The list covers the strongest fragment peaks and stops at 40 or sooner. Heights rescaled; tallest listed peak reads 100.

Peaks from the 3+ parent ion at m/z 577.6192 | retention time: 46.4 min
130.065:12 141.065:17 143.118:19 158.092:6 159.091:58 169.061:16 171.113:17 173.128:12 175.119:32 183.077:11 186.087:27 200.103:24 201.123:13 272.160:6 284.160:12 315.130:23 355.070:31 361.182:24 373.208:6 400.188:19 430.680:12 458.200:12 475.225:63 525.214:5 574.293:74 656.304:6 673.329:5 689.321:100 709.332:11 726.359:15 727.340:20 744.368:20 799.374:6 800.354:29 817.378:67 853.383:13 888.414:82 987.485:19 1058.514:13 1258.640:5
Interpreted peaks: y6 = 689.321, y8 = 888.414, y5 = 574.293, y7 = 817.378, y4 = 475.225, W immonium = 159.091, y1 = 175.119, y7-NH3 = 800.354, b2 = 186.087, internal AQ = 200.103, y3 = 361.182, internal AQD = 315.130, b7-NH3 = 727.340, b7 = 744.368, y7-H2O²⁺ = 400.188, internal AV-CO = 143.118, y9 = 987.485, internal AV = 171.113, b2-NH3 = 169.061, b7-H2O = 726.359, y10 = 1058.514, internal SL = 201.123, y4-NH3 = 458.200, internal SL-CO = 173.128, b6-NH3 = 656.304, a2 = 158.092, internal SLA = 272.160, internal TSLA = 373.208, y7-H2O = 799.374, y12 = 1258.640, b6 = 673.329
Match: ANWTSLAVAQDVNGER [99%]
Chemical formula: C73H115N23O26; Explained intensity: 87%; Backbone bonds with an ion: 11 of 15; Measured neutral mass: 1729.836 Da; Order taken from the database: A1-N2, W3-T4, S5-L6, G14-E15

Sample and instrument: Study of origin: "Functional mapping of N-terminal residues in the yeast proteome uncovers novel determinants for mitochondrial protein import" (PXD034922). The analysed material came from Saccharomyces cerevisiae. IgG affinity purification of protein A-tagged NAT subunits with ribosomes; overnight trypsin digestion; nanoLC C18 50 cm column, 98 min gradient; Q Exactive Plus, positive mode, Top20 data-dependent HCD. The sample: strain: BY4741; material: cells; genotype: ARD1-protein A tagged; treatment: bait Ard1p (NatA); extract: IgG affinity purification of translating ribosomes (sel-TRAP). Proteins were proteolysed with trypsin. The peptide ions were fragmented by HCD.